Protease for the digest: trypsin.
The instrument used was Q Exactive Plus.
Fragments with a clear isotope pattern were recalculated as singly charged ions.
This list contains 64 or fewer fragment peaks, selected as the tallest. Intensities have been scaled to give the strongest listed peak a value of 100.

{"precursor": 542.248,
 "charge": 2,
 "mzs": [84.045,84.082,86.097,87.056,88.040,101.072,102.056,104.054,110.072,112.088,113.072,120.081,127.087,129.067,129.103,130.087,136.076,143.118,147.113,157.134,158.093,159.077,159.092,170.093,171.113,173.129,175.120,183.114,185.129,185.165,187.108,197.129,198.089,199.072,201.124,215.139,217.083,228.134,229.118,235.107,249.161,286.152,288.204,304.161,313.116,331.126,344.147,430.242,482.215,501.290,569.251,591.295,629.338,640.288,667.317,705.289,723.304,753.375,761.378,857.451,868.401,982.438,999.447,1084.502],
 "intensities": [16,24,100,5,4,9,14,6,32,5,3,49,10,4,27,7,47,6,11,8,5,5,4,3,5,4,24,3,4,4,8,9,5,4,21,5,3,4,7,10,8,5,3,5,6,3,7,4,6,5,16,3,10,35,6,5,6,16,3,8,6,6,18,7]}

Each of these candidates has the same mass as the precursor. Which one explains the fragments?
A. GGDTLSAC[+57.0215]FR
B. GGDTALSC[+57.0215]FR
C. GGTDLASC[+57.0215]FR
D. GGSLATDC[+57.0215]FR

Candidate C, GGTDLASC[+57.0215]FR.

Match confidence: 99%
Assignments: {"L/I immonium": 86.097, "a2": 87.056, "D immonium": 88.040, "R-NH3 immonium": 112.088, "F immonium": 120.081, "y1-NH3": 158.093, "y1": 175.120, "b3-H2O": 198.089, "b4-H2O": 313.116, "b4": 331.126, "y3": 482.215, "y4": 569.251, "y5": 640.288, "y6": 753.375, "y7": 868.401}